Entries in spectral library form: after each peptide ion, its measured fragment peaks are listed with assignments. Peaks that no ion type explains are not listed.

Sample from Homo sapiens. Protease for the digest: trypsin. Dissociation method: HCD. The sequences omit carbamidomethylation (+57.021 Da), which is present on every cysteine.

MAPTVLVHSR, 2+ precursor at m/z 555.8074
```
454.768[100] "y8 2+"
611.361[47] "y5"
86.097[38] "imm. L/I"
175.090[33] "a2"
710.429[31] "y6"
498.278[31] "y4"
908.531[28] "y8"
199.107[26] "internal PT"
811.478[23] "y7"
399.209[22] "y3"
181.097[17] "internal PT-H2O"
171.113[17] "internal PT-CO"
104.053[17] "imm. M"
280.165[15] "internal PTV-H2O"
298.176[14] "internal PTV"
203.084[13] "b2"
175.118[10] "y1"
110.071[10] "imm. H"
490.289[9] "y9 2+"
262.151[9] "y2"
445.763[9] "y8-H2O 2+"
355.718[9] "y6 2+"
406.242[8] "y7 2+"
397.238[5] "y7-H2O 2+"
112.087[4] "imm. R-NH3"
201.123[4] "internal TV"
```
Reliability: 0.99

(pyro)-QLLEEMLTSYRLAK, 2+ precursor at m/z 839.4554
```
596.299[100] "b5"
951.571[93] "y8"
338.211[73] "b3"
243.136[73] "internal LE"
259.095[65] "internal EE"
1082.614[64] "y9"
737.437[62] "y6"
467.254[55] "b4"
372.180[45] "internal LEE"
1211.658[40] "y10"
225.126[25] "b2"
147.114[23] "y1"
606.332[21] "y10 2+"
650.406[20] "y5"
727.346[19] "b6"
487.339[17] "y4"
310.215[16] "a3"
1531.801[16] "b13"
830.451[15] "prec-H2O 2+"
670.854[15] "y11 2+"
1340.703[14] "y11"
390.136[12] "internal EEM"
218.152[12] "y2"
541.810[12] "y9 2+"
129.104[12] "y1-H2O"
130.088[11] "y1-NH3"
821.460[10] "y7-NH3"
241.084[10] "internal EE-H2O"
578.288[9] "b5-H2O"
354.169[9] "internal LEE-H2O"
331.237[8] "y3"
1460.762[8] "b12"
1347.670[7] "b11"
820.477[7] "y7-H2O"
1065.581[7] "y9-NH3"
1194.644[7] "y10-H2O iso1"
661.849[6] "y11-H2O 2+"
941.472[6] "b8"
314.211[6] "y3-NH3"
503.221[6] "internal LEEM"
215.141[6] "internal LT"
439.259[5] "a4"
933.562[5] "y8-H2O"
1193.638[5] "y10-H2O"
```
Reliability: 0.99